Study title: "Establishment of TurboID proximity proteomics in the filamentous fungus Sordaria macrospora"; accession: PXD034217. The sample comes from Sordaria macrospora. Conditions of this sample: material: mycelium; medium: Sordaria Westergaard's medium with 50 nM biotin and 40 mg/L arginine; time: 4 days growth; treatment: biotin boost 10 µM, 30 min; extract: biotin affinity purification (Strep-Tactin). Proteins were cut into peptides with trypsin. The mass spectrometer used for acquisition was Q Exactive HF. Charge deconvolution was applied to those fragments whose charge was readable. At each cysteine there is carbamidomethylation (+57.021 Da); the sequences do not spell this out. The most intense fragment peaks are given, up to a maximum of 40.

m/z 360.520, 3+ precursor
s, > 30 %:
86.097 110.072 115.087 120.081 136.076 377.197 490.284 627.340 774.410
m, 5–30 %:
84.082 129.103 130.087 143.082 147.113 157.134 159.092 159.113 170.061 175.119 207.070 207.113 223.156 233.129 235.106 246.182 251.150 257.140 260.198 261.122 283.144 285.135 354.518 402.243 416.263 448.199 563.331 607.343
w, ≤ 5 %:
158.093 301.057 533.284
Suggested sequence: AAYFHIAMR
Chance of being right: 99%
Other contenders: -
Modifications: none | Monoisotopic mass: 1078.5382 Da | Explained intensity: 75% | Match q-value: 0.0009 | Order not shown by the fragments: A7-M8
Annotated peaks:
immonium L/I	86.097
immonium H	110.072
a2	115.087
immonium F	120.081
immonium Y	136.076
b2	143.082
y1-NH3	158.093
y1	175.119
int AY-CO	207.113
int HI-CO	223.156
int AY	235.106
int HI	251.150
int FH-CO	257.140
int FH	285.135
prec-H2O^3	354.518
y3	377.197
int YFH	448.199
y4	490.284
y5	627.340
y6	774.410